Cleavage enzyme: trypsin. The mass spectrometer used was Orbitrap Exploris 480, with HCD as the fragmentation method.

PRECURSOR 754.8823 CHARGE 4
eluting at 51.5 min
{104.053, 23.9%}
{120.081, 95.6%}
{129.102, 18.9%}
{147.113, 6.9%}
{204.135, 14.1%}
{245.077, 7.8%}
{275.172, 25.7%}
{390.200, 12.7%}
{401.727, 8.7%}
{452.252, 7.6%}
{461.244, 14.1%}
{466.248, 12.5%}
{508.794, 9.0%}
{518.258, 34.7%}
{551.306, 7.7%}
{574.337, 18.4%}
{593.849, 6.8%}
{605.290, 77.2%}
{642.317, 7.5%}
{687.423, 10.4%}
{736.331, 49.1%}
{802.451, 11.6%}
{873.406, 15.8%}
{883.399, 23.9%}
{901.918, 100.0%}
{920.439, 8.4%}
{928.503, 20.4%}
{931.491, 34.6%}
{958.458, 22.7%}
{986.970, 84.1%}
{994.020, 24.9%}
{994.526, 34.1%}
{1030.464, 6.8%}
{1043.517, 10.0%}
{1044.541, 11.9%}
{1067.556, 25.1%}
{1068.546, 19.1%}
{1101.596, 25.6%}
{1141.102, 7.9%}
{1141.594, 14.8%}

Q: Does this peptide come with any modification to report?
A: Negative.

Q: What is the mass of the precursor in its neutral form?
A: Neutral mass: 3015.500 Da; formula: (m/z − 1.00728) × 4.

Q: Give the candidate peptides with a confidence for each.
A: FGKQILDELGIGGERLEMFFMSGADAGK
Confidence: very strong

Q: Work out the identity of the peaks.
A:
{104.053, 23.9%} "imm. M"
{120.081, 95.6%} "imm. F"
{129.102, 18.9%} "y1-18"
{147.113, 6.9%} "y1"
{204.135, 14.1%} "y2"
{245.077, 7.8%} "internal-DE"
{275.172, 25.7%} "y3"
{390.200, 12.7%} "y4"
{401.727, 8.7%} "b7^2"
{452.252, 7.6%} "unassigned"
{461.244, 14.1%} "unassigned"
{466.248, 12.5%} "b8^2"
{508.794, 9.0%} "unassigned"
{518.258, 34.7%} "y6"
{551.306, 7.7%} "b10^2"
{574.337, 18.4%} "b5"
{593.849, 6.8%} "unassigned"
{605.290, 77.2%} "y7"
{642.317, 7.5%} "unassigned"
{687.423, 10.4%} "b6"
{736.331, 49.1%} "y8"
{802.451, 11.6%} "b7"
{873.406, 15.8%} "y16^2"
{883.399, 23.9%} "y9"
{901.918, 100.0%} "y17^2"
{920.439, 8.4%} "unassigned"
{928.503, 20.4%} "b17^2"
{931.491, 34.6%} "b8"
{958.458, 22.7%} "y18^2"
{986.970, 84.1%} "y19^2"
{994.020, 24.9%} "b18^2"
{994.526, 34.1%} "b18^2 isotope"
{1030.464, 6.8%} "y10"
{1043.517, 10.0%} "y20^2"
{1044.541, 11.9%} "unassigned"
{1067.556, 25.1%} "b19^2"
{1068.546, 19.1%} "unassigned"
{1101.596, 25.6%} "b10"
{1141.102, 7.9%} "unassigned"
{1141.594, 14.8%} "unassigned"

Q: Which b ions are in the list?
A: b5, b6, b7, b8, b10, b17, b18 and b19.

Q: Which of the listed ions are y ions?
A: y1, y2, y3, y4, y6, y7, y8, y9, y10, y16, y17, y18, y19 and y20.

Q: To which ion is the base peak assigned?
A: m/z 901.918 = y17^2; the last 17 residues (GGERLEMFFMSGADAGK), charge 2+.

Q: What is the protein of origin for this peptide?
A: F420-non-reducing hydrogenase vhu iron-sulfur subunit D (vhuD, Q6LWL3, Methanococcus maripaludis), residues 85 to 112.